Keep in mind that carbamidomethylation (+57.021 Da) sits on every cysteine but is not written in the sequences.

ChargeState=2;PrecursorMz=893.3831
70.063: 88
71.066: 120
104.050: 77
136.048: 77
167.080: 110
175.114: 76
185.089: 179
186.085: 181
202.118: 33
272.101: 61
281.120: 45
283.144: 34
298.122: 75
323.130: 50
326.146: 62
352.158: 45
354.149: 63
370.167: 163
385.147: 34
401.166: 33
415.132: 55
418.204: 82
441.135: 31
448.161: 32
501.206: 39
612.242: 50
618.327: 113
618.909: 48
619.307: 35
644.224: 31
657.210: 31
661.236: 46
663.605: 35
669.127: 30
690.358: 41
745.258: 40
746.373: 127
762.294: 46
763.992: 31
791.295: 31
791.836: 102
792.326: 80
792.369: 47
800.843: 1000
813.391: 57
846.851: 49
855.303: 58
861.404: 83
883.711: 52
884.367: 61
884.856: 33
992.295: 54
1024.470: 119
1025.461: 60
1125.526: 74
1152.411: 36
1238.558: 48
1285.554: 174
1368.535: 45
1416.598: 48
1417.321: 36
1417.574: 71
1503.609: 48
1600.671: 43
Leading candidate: ANPSMCTYDGASINER, high
PTMs: only the fixed ones
Theoretical neutral mass: 1784.7458 Da
Explained intensity: 60%
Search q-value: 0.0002
Annotated peaks: 800.843 [y14^2+] | 186.085 [b2] | 1285.554 [y11] | 370.167 [b4] | 746.373 [y7] | 1024.470 [y9] | 618.327 [y5] | 791.836 [y14-18^2+] | 70.063 [imm(P)] | 861.404 [y8] | 418.204 [y3] | 792.326 [y14-17^2+] | 104.050 [imm(M)] | 1125.526 [y10] | 884.367 [precursor-18^2+] | 1503.609 [y13] | 1416.598 [y12] | 762.294 [b7] | 661.236 [b6] | 352.158 [b4-18] | 1368.535 [b13] | 1600.671 [y14] | 745.258 [b7-17] | 501.206 [b5] | 283.144 [b3] | 884.856 [precursor-17^2+] | 644.224 [b6-17]

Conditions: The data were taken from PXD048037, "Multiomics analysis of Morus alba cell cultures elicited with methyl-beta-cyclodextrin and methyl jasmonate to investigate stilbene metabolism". This one is from Morus alba. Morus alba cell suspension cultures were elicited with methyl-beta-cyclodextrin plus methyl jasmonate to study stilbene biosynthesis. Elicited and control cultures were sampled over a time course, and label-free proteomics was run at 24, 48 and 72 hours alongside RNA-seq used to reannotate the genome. Lyophilized cells washed, phenol protein extraction, methanol/ammonium acetate precipitation, trypsin digestion, C18 cleanup; Agilent 1290 UHPLC with AdvanceBio Peptide mapping column, 3-40% ACN gradient, 6550 iFunnel Q-TOF, Auto MS/MS top 20, label-free. The sample: material: suspension culture cells; extract: total protein, phenol extraction, tryptic digest; time: 72 h. Digestion enzyme: trypsin. Recorded with CID fragmentation (instrument: 6550 iFunnel Q-TOF LC/MS).